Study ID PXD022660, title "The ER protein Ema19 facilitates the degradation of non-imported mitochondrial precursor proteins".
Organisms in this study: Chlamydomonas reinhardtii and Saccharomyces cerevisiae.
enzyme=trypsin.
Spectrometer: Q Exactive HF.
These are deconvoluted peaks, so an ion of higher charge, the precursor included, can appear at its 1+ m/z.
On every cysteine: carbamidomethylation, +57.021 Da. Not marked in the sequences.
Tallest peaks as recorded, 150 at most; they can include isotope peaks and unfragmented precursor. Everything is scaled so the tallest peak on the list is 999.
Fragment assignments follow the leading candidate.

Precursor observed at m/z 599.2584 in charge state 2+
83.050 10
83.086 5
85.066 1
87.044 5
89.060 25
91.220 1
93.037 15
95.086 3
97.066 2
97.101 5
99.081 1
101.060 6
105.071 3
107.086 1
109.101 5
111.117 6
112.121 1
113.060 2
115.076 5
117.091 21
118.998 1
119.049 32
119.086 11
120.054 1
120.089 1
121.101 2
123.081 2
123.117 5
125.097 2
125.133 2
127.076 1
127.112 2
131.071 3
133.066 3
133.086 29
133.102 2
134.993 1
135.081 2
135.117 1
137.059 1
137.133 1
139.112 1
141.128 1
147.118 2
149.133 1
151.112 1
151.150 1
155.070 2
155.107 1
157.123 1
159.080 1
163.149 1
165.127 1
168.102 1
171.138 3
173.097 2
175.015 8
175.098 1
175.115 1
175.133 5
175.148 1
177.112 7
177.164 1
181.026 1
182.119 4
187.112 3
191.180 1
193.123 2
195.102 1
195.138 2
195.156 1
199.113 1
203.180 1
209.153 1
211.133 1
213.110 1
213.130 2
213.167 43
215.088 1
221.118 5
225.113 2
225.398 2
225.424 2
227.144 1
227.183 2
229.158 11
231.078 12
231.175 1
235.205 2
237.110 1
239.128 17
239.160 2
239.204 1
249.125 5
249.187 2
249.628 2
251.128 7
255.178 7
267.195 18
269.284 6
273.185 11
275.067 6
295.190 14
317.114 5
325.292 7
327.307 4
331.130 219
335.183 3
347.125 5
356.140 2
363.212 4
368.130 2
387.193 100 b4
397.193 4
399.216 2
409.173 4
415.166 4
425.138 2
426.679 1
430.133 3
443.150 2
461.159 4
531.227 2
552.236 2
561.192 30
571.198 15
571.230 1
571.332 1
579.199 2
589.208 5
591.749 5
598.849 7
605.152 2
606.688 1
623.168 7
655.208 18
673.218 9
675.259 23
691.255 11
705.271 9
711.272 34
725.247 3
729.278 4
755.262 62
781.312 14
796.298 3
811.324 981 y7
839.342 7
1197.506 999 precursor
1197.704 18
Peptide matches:
#1 ADISSAMMEDK (0.35)
Measured neutral mass: 1196.502 Da